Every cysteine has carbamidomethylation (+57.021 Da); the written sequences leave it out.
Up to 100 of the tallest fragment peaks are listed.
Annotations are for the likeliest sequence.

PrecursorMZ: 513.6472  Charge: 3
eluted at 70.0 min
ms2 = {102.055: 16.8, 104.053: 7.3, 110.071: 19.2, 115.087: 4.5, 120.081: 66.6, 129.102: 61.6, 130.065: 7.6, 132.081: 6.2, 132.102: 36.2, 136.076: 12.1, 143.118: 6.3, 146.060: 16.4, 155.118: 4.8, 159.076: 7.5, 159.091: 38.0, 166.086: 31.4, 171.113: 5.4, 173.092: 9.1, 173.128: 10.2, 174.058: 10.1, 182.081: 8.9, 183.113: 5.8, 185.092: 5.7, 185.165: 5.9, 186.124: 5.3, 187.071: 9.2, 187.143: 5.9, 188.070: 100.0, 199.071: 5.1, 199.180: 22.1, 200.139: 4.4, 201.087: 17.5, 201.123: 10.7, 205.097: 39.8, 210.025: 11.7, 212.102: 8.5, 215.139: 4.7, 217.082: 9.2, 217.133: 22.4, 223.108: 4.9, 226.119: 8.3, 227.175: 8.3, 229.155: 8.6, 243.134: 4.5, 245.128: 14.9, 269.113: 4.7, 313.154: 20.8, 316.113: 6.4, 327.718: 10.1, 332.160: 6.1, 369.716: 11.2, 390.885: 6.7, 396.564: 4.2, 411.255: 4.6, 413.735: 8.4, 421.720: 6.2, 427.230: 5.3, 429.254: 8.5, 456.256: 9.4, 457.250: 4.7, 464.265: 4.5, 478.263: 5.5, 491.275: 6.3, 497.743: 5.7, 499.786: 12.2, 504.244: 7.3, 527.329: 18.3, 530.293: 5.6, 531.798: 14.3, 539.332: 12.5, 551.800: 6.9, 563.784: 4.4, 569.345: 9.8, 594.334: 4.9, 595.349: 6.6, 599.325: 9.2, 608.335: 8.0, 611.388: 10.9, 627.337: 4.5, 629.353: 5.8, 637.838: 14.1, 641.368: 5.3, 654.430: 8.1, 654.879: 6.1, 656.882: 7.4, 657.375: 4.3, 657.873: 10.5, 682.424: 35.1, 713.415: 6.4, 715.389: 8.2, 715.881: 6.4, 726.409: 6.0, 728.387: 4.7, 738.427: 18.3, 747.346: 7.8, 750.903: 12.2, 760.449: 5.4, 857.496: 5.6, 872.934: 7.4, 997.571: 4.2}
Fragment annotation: E immonium (102.06), y1 (132.10), a2 (199.18), b2 (227.18), y9++ (429.25), y10-NH3++ (456.26), b12-H2O++ (595.35), b5 (611.39), a6 (654.43), b13++ (654.88), y13++ (656.88), b6 (682.42), y14++ (713.42), y8 (760.45), y9 (857.50)
First choice: LLERVAPSGGKVTVL (probable)
Chemical formula: C69H123N19O20
Mass error: +0.4 ppm
Matched intensity: 16%
Cleavages seen: 7 of 14
Peptide ends: one end was not made by the enzyme

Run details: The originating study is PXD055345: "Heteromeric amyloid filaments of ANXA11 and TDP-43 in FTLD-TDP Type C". Sampled organism(s): Homo sapiens. The peptides result from digestion with chymotrypsin. Fragmentation was carried out by HCD, with Q Exactive Plus as the instrument.